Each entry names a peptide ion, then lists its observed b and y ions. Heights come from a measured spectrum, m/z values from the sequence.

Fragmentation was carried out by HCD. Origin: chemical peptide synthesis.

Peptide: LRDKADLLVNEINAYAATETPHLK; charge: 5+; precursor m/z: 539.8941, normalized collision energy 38
moz=147.113, rel_int=27, ion=y1; moz=260.197, rel_int=21, ion=y2; moz=270.192, rel_int=6, ion=b2; moz=298.182, rel_int=8, ion=y5 2+; moz=350.193, rel_int=13, ion=b6 2+; moz=385.219, rel_int=8, ion=b3; moz=397.256, rel_int=26, ion=y3; moz=406.735, rel_int=40, ion=b7 2+; moz=413.227, rel_int=13, ion=y7 2+; moz=448.745, rel_int=10, ion=y8 2+;
moz=463.277, rel_int=46, ion=b8 2+; moz=484.264, rel_int=8, ion=y9 2+; moz=494.309, rel_int=100, ion=y4; moz=512.811, rel_int=25, ion=b9 2+; moz=513.314, rel_int=18, ion=b4; moz=565.796, rel_int=6, ion=y10 2+; moz=569.833, rel_int=32, ion=b10 2+; moz=584.352, rel_int=11, ion=b5; moz=595.356, rel_int=32, ion=y5; moz=624.339, rel_int=7, ion=b17 3+;
moz=634.354, rel_int=48, ion=b11 2+; moz=699.378, rel_int=33, ion=b6; moz=724.399, rel_int=29, ion=y6; moz=747.917, rel_int=6, ion=b13 2+; moz=812.462, rel_int=23, ion=b7; moz=825.446, rel_int=49, ion=y7; moz=896.484, rel_int=54, ion=y8; moz=925.547, rel_int=27, ion=b8; moz=967.521, rel_int=46, ion=y9; moz=1024.615, rel_int=16, ion=b9;
moz=1056.552, rel_int=4, ion=y19 2+; moz=1130.584, rel_int=12, ion=y10

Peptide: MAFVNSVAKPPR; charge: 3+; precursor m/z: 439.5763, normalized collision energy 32
moz=175.119, rel_int=17, ion=y1; moz=185.116, rel_int=1, ion=y3 2+; moz=203.085, rel_int=31, ion=b2; moz=249.163, rel_int=1, ion=y4 2+; moz=272.172, rel_int=7, ion=y2; moz=284.682, rel_int=2, ion=y5 2+; moz=334.216, rel_int=6, ion=y6 2+; moz=350.153, rel_int=6, ion=b3; moz=369.224, rel_int=100, ion=y3; moz=377.732, rel_int=14, ion=y7 2+;
moz=434.754, rel_int=45, ion=y8 2+; moz=449.222, rel_int=2, ion=b4; moz=484.288, rel_int=37, ion=y9 2+; moz=497.319, rel_int=28, ion=y4; moz=557.822, rel_int=30, ion=y10 2+; moz=568.357, rel_int=89, ion=y5; moz=593.341, rel_int=21, ion=y11 2+; moz=667.425, rel_int=26, ion=y6; moz=754.457, rel_int=32, ion=y7; moz=868.500, rel_int=57, ion=y8;
moz=967.568, rel_int=11, ion=y9

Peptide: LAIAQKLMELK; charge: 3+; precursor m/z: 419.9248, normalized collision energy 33
moz=147.113, rel_int=81, ion=y1; moz=185.128, rel_int=100, ion=b2; moz=260.197, rel_int=71, ion=y2; moz=389.239, rel_int=15, ion=y3; moz=480.781, rel_int=67, ion=y8 2+; moz=520.280, rel_int=42, ion=y4; moz=537.323, rel_int=48, ion=y9 2+; moz=572.842, rel_int=34, ion=y10 2+; moz=633.364, rel_int=58, ion=y5; moz=761.459, rel_int=57, ion=y6;
moz=889.518, rel_int=18, ion=y7; moz=960.555, rel_int=73, ion=y8

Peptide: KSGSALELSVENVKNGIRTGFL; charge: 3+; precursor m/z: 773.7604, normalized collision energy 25
moz=132.102, rel_int=4, ion=y1; moz=216.134, rel_int=18, ion=b2; moz=273.156, rel_int=2, ion=b3; moz=279.170, rel_int=4, ion=y2; moz=360.188, rel_int=6, ion=b4; moz=431.225, rel_int=10, ion=b5; moz=437.237, rel_int=8, ion=b9 2+; moz=437.239, rel_int=8, ion=y4; moz=503.296, rel_int=31, ion=y9 2+; moz=544.309, rel_int=15, ion=b6;
moz=551.293, rel_int=8, ion=b11 2+; moz=552.830, rel_int=9, ion=y10 2+; moz=593.341, rel_int=20, ion=y5; moz=608.314, rel_int=18, ion=b12 2+; moz=609.851, rel_int=29, ion=y11 2+; moz=657.849, rel_int=17, ion=b13 2+; moz=673.352, rel_int=16, ion=b7; moz=674.373, rel_int=11, ion=y12 2+; moz=706.425, rel_int=8, ion=y6; moz=721.896, rel_int=5, ion=b14 2+;
moz=723.907, rel_int=7, ion=y13 2+; moz=763.446, rel_int=41, ion=y7; moz=767.423, rel_int=23, ion=y14 2+; moz=778.918, rel_int=20, ion=b15 2+; moz=786.436, rel_int=18, ion=b8; moz=823.965, rel_int=26, ion=y15 2+; moz=863.970, rel_int=4, ion=b17 2+; moz=873.468, rel_int=12, ion=b9; moz=877.489, rel_int=77, ion=y8; moz=888.486, rel_int=24, ion=y16 2+;
moz=942.021, rel_int=7, ion=b18 2+; moz=945.028, rel_int=21, ion=y17 2+; moz=972.536, rel_int=13, ion=b10; moz=980.547, rel_int=15, ion=y18 2+; moz=1005.584, rel_int=36, ion=y9; moz=1024.063, rel_int=5, ion=y19 2+; moz=1052.573, rel_int=36, ion=y20 2+; moz=1096.089, rel_int=100, ion=y21 2+; moz=1101.579, rel_int=16, ion=b11; moz=1104.652, rel_int=5, ion=y10;
moz=1215.622, rel_int=11, ion=b12; moz=1218.695, rel_int=7, ion=y11; moz=1314.690, rel_int=12, ion=b13; moz=1347.738, rel_int=4, ion=y12

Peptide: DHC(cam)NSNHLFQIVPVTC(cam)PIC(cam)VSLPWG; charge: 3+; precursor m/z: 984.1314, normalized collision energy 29
moz=253.093, rel_int=2, ion=b2; moz=262.119, rel_int=17, ion=y2; moz=359.171, rel_int=100, ion=y3; moz=433.154, rel_int=2, ion=b7 2+; moz=472.255, rel_int=4, ion=y4; moz=489.696, rel_int=3, ion=b8 2+; moz=563.230, rel_int=5, ion=b9 2+; moz=627.259, rel_int=36, ion=b10 2+; moz=683.802, rel_int=29, ion=b11 2+; moz=728.242, rel_int=1, ion=b6;
moz=733.336, rel_int=23, ion=b12 2+; moz=781.862, rel_int=2, ion=b13 2+; moz=831.396, rel_int=3, ion=b14 2+; moz=865.301, rel_int=3, ion=b7; moz=881.920, rel_int=2, ion=b15 2+; moz=961.935, rel_int=7, ion=b16 2+; moz=978.385, rel_int=3, ion=b8; moz=1010.462, rel_int=2, ion=b17 2+; moz=1067.004, rel_int=6, ion=b18 2+; moz=1125.453, rel_int=5, ion=b9;
moz=1147.019, rel_int=2, ion=b19 2+; moz=1196.553, rel_int=2, ion=b20 2+; moz=1240.069, rel_int=2, ion=b21 2+; moz=1253.512, rel_int=2, ion=b10; moz=1296.611, rel_int=2, ion=b22 2+; moz=1366.596, rel_int=5, ion=b11; moz=1465.664, rel_int=11, ion=b12

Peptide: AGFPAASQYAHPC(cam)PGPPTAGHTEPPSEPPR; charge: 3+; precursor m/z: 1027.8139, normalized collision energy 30
moz=175.119, rel_int=3, ion=y1; moz=276.134, rel_int=10, ion=b3; moz=369.224, rel_int=58, ion=y3; moz=373.187, rel_int=4, ion=b4; moz=390.206, rel_int=3, ion=y7 2+; moz=444.224, rel_int=5, ion=b5; moz=515.261, rel_int=10, ion=b6; moz=573.781, rel_int=5, ion=y10 2+; moz=682.352, rel_int=4, ion=y6; moz=779.405, rel_int=100, ion=y7;
moz=785.386, rel_int=29, ion=y15 2+; moz=862.424, rel_int=48, ion=y17 2+; moz=908.447, rel_int=16, ion=y8; moz=942.439, rel_int=4, ion=y18 2+; moz=990.965, rel_int=46, ion=y19 2+; moz=1009.495, rel_int=30, ion=y9; moz=1059.495, rel_int=13, ion=y20 2+; moz=1101.511, rel_int=19, ion=b11; moz=1152.019, rel_int=11, ion=b23 2+; moz=1176.545, rel_int=11, ion=y22 2+;
moz=1203.575, rel_int=18, ion=y11; moz=1274.612, rel_int=5, ion=y12; moz=1284.090, rel_int=21, ion=y24 2+; moz=1319.609, rel_int=14, ion=y25 2+; moz=1355.127, rel_int=6, ion=y26 2+; moz=1403.654, rel_int=23, ion=y27 2+; moz=1472.713, rel_int=6, ion=y14

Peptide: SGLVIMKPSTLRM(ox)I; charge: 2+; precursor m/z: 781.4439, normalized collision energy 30
moz=258.145, rel_int=75, ion=b3; moz=279.137, rel_int=3, ion=y2; moz=357.213, rel_int=100, ion=b4; moz=470.297, rel_int=48, ion=b5; moz=546.799, rel_int=12, ion=y9 2+; moz=601.338, rel_int=13, ion=b6; moz=603.341, rel_int=25, ion=y10 2+; moz=642.379, rel_int=5, ion=b12 2+; moz=652.875, rel_int=14, ion=y11 2+; moz=715.897, rel_int=4, ion=b13 2+;
moz=833.455, rel_int=95, ion=y7; moz=961.550, rel_int=30, ion=y8; moz=1092.590, rel_int=57, ion=y9; moz=1205.674, rel_int=35, ion=y10; moz=1304.743, rel_int=6, ion=y11

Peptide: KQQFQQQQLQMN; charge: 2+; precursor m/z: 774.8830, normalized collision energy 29
moz=133.061, rel_int=83, ion=y1; moz=257.161, rel_int=19, ion=b2; moz=264.101, rel_int=100, ion=y2; moz=385.219, rel_int=28, ion=b3; moz=392.160, rel_int=39, ion=y3; moz=458.735, rel_int=33, ion=b7 2+; moz=522.765, rel_int=76, ion=b8 2+; moz=532.288, rel_int=34, ion=b4; moz=579.307, rel_int=73, ion=b9 2+; moz=633.302, rel_int=24, ion=y5;
moz=643.336, rel_int=71, ion=b10 2+; moz=660.346, rel_int=55, ion=b5; moz=708.856, rel_int=32, ion=b11 2+; moz=788.405, rel_int=46, ion=b6; moz=916.464, rel_int=54, ion=b7; moz=1044.522, rel_int=56, ion=b8; moz=1157.606, rel_int=65, ion=b9; moz=1285.665, rel_int=33, ion=b10

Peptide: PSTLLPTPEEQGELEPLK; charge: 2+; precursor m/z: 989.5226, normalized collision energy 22
moz=147.113, rel_int=2, ion=y1; moz=286.140, rel_int=7, ion=b3; moz=357.250, rel_int=11, ion=y3; moz=399.224, rel_int=38, ion=b4; moz=486.292, rel_int=2, ion=y4; moz=512.308, rel_int=94, ion=b5; moz=599.376, rel_int=2, ion=y5; moz=609.361, rel_int=3, ion=b6; moz=634.822, rel_int=2, ion=y11 2+; moz=710.408, rel_int=9, ion=b7;
moz=733.872, rel_int=9, ion=y13 2+; moz=785.440, rel_int=2, ion=y7; moz=790.414, rel_int=7, ion=y14 2+; moz=897.480, rel_int=2, ion=y16 2+; moz=1268.637, rel_int=14, ion=y11; moz=1369.685, rel_int=3, ion=y12; moz=1379.669, rel_int=2, ion=b13; moz=1466.737, rel_int=100, ion=y13; moz=1579.821, rel_int=7, ion=y14; moz=1621.796, rel_int=2, ion=b15

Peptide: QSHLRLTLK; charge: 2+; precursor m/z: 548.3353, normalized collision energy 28
moz=147.113, rel_int=100, ion=y1; moz=216.098, rel_int=14, ion=b2; moz=260.197, rel_int=26, ion=y2; moz=418.741, rel_int=17, ion=b7 2+; moz=440.790, rel_int=51, ion=y7 2+; moz=475.283, rel_int=20, ion=b8 2+; moz=484.306, rel_int=35, ion=y8 2+; moz=622.342, rel_int=16, ion=b5; moz=630.430, rel_int=20, ion=y5; moz=735.426, rel_int=13, ion=b6;
moz=743.514, rel_int=34, ion=y6; moz=836.474, rel_int=18, ion=b7; moz=880.573, rel_int=30, ion=y7; moz=949.558, rel_int=40, ion=b8; moz=967.605, rel_int=16, ion=y8

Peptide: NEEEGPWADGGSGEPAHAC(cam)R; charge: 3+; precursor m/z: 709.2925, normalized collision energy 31
moz=175.119, rel_int=7, ion=y1; moz=244.093, rel_int=54, ion=b2; moz=272.126, rel_int=5, ion=y4 2+; moz=335.150, rel_int=10, ion=y2; moz=356.171, rel_int=23, ion=y6 2+; moz=373.135, rel_int=31, ion=b3; moz=406.187, rel_int=23, ion=y3; moz=449.203, rel_int=4, ion=y8 2+; moz=492.719, rel_int=6, ion=y9 2+; moz=502.178, rel_int=6, ion=b4;
moz=521.230, rel_int=7, ion=y10 2+; moz=543.246, rel_int=20, ion=y4; moz=549.741, rel_int=21, ion=y11 2+; moz=559.199, rel_int=4, ion=b5; moz=607.254, rel_int=31, ion=y12 2+; moz=614.283, rel_int=6, ion=y5; moz=642.773, rel_int=38, ion=y13 2+; moz=656.252, rel_int=2, ion=b6; moz=711.336, rel_int=100, ion=y6; moz=735.813, rel_int=15, ion=y14 2+;
moz=784.339, rel_int=54, ion=y15 2+; moz=812.850, rel_int=48, ion=y16 2+; moz=840.378, rel_int=7, ion=y7; moz=842.332, rel_int=1, ion=b7; moz=877.371, rel_int=18, ion=y17 2+; moz=896.364, rel_int=3, ion=b18 2+; moz=897.400, rel_int=23, ion=y8; moz=941.892, rel_int=18, ion=y18 2+; moz=984.432, rel_int=13, ion=y9; moz=1041.453, rel_int=11, ion=y10;
moz=1098.474, rel_int=41, ion=y11; moz=1213.501, rel_int=37, ion=y12; moz=1284.539, rel_int=28, ion=y13; moz=1470.618, rel_int=5, ion=y14